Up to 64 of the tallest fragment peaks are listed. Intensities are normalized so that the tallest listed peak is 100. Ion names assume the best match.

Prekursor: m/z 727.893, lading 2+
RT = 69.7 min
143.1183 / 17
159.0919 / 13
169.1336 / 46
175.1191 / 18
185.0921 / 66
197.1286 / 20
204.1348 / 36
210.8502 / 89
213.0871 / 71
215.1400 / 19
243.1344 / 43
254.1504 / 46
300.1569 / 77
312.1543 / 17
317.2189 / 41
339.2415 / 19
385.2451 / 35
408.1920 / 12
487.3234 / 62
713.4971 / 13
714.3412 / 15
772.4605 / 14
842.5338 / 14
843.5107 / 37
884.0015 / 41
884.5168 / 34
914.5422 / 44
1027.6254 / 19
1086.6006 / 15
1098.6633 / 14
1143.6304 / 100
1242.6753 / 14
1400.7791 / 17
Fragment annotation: 185.0921 = a2, 204.1348 = y2, 213.0871 = b2, 254.1504 = PVG internal, 312.1543 = b3, 317.2189 = y3, 487.3234 = y5, 713.4971 = y7, 842.5338 = y8, 1086.6006 = y10, 1143.6304 = y11, 1242.6753 = y12
Possible identities:
  DPVGDEELLGILGK, probability 99%
Mods: none
Calculated monoisotopic mass: 1453.7664 Da
Matched intensity: 44%
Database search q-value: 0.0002
Protein match: GatB/Yqey domain protein (BruAb1_1477, Q57C29)
Location: 45-58
Stretches of unproven order: D1-P2, D5-E6, G10-I11, G13-K14
Probable second peptide in the scan: LEGIPVGISSGAALAAAIEVGKR [z=3] - 175.1191 = y1, 243.1344 = b2, 300.1569 = b3, 914.5422 = y9, 1027.6254 = y10, 1098.6633 = y11, 1400.7791 = y15

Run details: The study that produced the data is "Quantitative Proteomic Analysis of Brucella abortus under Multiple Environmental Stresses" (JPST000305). Sample from Brucella abortus. The sample: strain: 104-M; material: cells. The sample was digested using trypsin. Spectra from Q Exactive.